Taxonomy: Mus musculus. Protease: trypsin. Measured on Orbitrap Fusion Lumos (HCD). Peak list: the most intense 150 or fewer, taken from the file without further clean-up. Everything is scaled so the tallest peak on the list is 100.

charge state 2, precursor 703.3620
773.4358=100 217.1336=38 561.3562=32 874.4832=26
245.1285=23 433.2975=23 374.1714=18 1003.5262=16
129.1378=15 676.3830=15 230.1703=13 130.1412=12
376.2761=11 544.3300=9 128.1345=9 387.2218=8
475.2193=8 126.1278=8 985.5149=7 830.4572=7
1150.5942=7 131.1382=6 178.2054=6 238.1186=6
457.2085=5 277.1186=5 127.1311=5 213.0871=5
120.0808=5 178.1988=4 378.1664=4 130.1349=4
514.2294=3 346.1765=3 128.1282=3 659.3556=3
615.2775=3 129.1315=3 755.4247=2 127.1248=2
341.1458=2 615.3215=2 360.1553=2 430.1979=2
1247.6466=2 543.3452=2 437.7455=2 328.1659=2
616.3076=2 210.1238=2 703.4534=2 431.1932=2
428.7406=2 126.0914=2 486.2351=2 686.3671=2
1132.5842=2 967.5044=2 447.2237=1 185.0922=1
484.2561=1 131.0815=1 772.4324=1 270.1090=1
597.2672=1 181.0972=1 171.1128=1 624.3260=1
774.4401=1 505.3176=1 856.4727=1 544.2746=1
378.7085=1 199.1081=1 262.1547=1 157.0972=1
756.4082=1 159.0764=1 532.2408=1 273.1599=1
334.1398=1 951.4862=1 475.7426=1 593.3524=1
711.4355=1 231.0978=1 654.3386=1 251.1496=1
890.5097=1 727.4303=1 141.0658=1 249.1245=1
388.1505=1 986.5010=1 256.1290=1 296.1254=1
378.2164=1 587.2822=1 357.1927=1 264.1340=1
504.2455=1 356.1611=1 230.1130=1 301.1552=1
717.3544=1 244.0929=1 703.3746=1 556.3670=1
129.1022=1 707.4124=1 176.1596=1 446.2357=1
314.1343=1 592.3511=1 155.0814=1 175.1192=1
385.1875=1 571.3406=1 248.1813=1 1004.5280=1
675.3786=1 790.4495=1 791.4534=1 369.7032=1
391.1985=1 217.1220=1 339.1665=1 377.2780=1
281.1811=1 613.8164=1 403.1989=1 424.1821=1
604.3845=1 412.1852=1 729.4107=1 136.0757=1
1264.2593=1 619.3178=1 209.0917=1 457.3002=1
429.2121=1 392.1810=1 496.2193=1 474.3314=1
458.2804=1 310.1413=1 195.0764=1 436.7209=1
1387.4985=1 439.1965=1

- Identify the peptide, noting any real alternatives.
  GTPFETPDQGK[TMT6plex]
Estimated confidence: 99%

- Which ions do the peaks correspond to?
  120.0808 = immonium F | 126.1278 = tag reporter | 127.1248 = tag reporter | 127.1311 = tag reporter | 128.1282 = tag reporter | 128.1345 = tag reporter | 129.1315 = tag reporter | 129.1378 = tag reporter | 130.1349 = tag reporter | 130.1412 = tag reporter | 131.1382 = tag reporter | 141.0658 = b2-H2O | 159.0764 = b2 | 171.1128 = int(TP-CO) | 181.0972 = int(TP-H2O) | 185.0922 = int(PD-CO) | 199.1081 = int(TP) | 213.0871 = int(PD) | 217.1336 = int(PF-CO) | 230.1703 = intact tag | 231.0978 = int(ET) | 238.1186 = b3-H2O | 244.0929 = int(DQ) | 245.1285 = int(PF) | 249.1245 = int(FE-CO) | 256.1290 = b3 | 277.1186 = int(FE) | 296.1254 = int(TPD-H2O) | 314.1343 = int(TPD) | 328.1659 = int(TPF-H2O) | 341.1458 = int(PDQ) | 346.1765 = int(TPF) | 356.1611 = int(PFE-H2O) | 360.1553 = int(FET-H2O) | 374.1714 = int(PFE) | 376.2761 = y1 | 377.2780 = y1 iso1 | 378.1664 = int(FET) | 378.2164 = y5-H2O++ | 378.7085 = y5-NH3++ | 385.1875 = b4-H2O | 387.2218 = y5++ | 403.1989 = b4 | 428.7406 = y6-H2O++ | 433.2975 = y2 | 437.7455 = y6++ | 475.2193 = int(TPFE) | 504.2455 = a5 | 514.2294 = b5-H2O | 532.2408 = b5 | 543.3452 = y3-H2O | 544.3300 = y3-NH3 | 561.3562 = y3 | 615.2775 = b6-H2O | 615.3215 = y9-H2O++ | 624.3260 = y9++ | 659.3556 = y4-NH3 | 676.3830 = y4 | 755.4247 = y5-H2O | 756.4082 = y5-NH3 | 773.4358 = y5 | 774.4401 = y5 iso1 | 856.4727 = y6-H2O | 874.4832 = y6 | 985.5149 = y7-H2O | 986.5010 = y7-NH3 | 1003.5262 = y7 | 1004.5280 = y7 iso1 | 1132.5842 = y8-H2O | 1150.5942 = y8 | 1247.6466 = y9

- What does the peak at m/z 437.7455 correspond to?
  Ion y6++ is the peak at m/z 437.7455: the last 6 residues (TPDQGK), charge 2+.